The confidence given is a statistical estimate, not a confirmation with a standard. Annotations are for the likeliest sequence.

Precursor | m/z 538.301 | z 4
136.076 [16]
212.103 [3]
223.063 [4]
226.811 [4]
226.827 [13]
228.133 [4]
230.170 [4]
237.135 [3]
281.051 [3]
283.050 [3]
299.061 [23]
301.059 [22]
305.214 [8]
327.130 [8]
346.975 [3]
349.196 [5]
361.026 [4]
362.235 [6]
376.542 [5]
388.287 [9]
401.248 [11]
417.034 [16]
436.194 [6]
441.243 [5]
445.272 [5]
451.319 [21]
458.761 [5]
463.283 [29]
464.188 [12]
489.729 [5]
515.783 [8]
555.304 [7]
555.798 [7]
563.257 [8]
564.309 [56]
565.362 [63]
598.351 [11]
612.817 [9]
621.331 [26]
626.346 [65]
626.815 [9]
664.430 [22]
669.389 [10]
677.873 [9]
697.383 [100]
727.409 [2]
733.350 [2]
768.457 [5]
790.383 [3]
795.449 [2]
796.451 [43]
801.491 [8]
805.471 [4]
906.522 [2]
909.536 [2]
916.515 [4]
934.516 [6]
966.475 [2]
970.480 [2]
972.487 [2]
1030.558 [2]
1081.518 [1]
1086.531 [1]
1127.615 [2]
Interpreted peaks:
* 697.383 = b4
* 626.346 = b3
* 565.362 = y2
* 564.309 = y7^2
* 796.451 = b5
* 463.283 = b2
* 621.331 = y8^2
* 664.430 = y3
* 451.319 = y1
* 136.076 = Imm-Y
* 464.188 = int PNDH
* 598.351 = a3
* 401.248 = y4^2
* 669.389 = a4
* 677.873 = y9^2
* 612.817 = y8-NH3^2
* 305.214 = intact tag
* 515.783 = y6^2
* 563.257 = int PNDHV
* 327.130 = int PND
* 801.491 = y4
* 555.304 = y7-H2O^2
* 555.798 = y7-NH3^2
* 362.235 = b1
* 445.272 = b2-H2O
* 458.761 = y5^2
* 376.542 = y7^3
* 768.457 = a5
* 916.515 = y5
* 228.133 = int IN
* 212.103 = int NP
* 237.135 = int HV
* 727.409 = y10^2
* 1030.558 = y6
* 1127.615 = y7
* 909.536 = b6
Rank 1: (tmtpro)-GTYAVINPNDHVNK(tmtpro) [near certain]
PTMs: a TMTpro tag on the N-terminus and a TMTpro tag on K14
Formula: C83[13C]14H154N22[15N]4O28
Calculated mass: 2149.1777 Da
Bonds covered: 13 of 13
Source protein: Aspartate ammonia-lyase (aspA, Q6MJC4)
Protein's organism: Bdellovibrio bacteriovorus

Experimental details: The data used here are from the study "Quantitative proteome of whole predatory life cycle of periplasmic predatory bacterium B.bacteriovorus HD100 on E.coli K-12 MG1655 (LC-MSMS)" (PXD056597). The sample under study is from Bdellovibrio bacteriovorus HD100. Sample conditions: strain: HD100 and K-12 MG1655; material: cell pellet; genotype: wild type; medium: Ca/HEPES buffer. The proteins had been digested by trypsin. What were the spectra measured on? Orbitrap Fusion Lumos.